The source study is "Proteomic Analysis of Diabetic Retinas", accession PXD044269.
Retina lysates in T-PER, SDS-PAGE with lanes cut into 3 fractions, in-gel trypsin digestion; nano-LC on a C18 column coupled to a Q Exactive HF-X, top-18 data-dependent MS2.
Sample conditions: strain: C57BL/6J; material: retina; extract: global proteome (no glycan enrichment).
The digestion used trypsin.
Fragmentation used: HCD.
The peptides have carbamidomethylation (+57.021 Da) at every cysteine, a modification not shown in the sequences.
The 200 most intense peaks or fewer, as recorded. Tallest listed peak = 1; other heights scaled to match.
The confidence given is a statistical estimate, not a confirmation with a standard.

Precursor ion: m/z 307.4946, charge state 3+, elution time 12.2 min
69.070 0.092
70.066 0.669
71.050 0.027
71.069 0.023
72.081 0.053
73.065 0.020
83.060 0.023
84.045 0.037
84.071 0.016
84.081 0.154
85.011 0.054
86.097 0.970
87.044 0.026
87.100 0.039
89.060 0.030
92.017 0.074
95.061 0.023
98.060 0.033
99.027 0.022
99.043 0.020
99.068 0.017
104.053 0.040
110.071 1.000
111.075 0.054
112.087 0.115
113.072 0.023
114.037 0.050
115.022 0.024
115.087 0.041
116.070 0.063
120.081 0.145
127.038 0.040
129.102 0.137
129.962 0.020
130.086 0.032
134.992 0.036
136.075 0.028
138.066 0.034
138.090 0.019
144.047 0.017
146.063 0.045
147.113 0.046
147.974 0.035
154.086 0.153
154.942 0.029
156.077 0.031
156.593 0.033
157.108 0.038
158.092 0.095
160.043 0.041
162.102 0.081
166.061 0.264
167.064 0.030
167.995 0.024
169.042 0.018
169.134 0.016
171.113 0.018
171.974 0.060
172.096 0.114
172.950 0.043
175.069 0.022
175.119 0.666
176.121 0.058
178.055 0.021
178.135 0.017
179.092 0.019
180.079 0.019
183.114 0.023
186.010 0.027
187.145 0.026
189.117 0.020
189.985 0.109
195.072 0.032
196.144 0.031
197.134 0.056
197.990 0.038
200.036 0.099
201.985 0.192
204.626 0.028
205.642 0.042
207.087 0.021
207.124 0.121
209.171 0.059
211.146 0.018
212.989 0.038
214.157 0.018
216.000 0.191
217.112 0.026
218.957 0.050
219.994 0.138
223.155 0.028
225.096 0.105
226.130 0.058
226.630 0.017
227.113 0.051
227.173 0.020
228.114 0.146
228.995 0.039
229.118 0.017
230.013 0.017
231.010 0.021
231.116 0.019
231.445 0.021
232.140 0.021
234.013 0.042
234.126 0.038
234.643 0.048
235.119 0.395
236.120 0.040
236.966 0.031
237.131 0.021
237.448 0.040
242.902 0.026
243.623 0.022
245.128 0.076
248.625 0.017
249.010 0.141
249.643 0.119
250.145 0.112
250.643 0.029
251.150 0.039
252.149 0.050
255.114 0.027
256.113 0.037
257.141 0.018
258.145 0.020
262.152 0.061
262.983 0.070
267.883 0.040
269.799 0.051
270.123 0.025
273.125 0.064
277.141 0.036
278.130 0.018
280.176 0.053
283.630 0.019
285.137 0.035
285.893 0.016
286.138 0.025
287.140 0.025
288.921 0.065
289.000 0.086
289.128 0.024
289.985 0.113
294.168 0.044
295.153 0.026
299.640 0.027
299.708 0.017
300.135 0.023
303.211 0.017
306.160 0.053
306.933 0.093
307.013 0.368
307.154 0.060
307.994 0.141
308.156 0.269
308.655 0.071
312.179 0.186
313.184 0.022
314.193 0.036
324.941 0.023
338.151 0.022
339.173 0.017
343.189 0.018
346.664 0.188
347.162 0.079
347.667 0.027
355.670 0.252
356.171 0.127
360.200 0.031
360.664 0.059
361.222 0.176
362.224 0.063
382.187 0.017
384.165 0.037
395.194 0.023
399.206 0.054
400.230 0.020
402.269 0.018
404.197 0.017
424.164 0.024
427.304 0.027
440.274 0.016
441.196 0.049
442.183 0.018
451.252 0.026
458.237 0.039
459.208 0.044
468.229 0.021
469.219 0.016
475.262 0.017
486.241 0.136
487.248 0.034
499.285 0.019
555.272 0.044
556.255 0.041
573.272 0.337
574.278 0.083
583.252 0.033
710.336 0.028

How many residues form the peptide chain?
8 amino acid residues.

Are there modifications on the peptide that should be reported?
The answer is no.

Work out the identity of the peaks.
175.12 -> y1, 312.18 -> y2, 156.59 -> y2^2, 399.21 -> y3, 486.24 -> y4, 243.62 -> y4^2, 573.27 -> y5, 287.14 -> y5^2, 710.34 -> y6, 355.67 -> y6^2, 237.45 -> y6^3, 404.20 -> y7^2, 269.80 -> y7^3, 211.15 -> b2, 157.11 -> y1-H2O, 158.09 -> y1-NH3, 294.17 -> y2-H2O, 295.15 -> y2-NH3, 382.19 -> y3-NH3, 468.23 -> y4-H2O, 469.22 -> y4-NH3, 556.26 -> y5-NH3, 278.13 -> y5-H2O^2, 346.66 -> y6-H2O^2, 395.19 -> y7-H2O^2, 175.07 -> internal SS, 207.09 -> internal HS-H2O, 207.12 -> internal PH-CO, 225.10 -> internal HS, 235.12 -> internal PH, 70.07 -> immonium P, 86.10 -> immonium L/I, 110.07 -> immonium H, 112.09 -> immonium R-NH3, 71.07 -> immonium P isotope, 87.10 -> immonium L/I isotope, 111.08 -> immonium H isotope, 176.12 -> y1 isotope, 236.12 -> internal PH isotope, 313.18 -> y2 isotope, 356.17 -> y6^2 isotope, 487.25 -> y4 isotope, 574.28 -> y5 isotope

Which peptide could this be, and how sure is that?
  IPHSSSHR, probability 0.99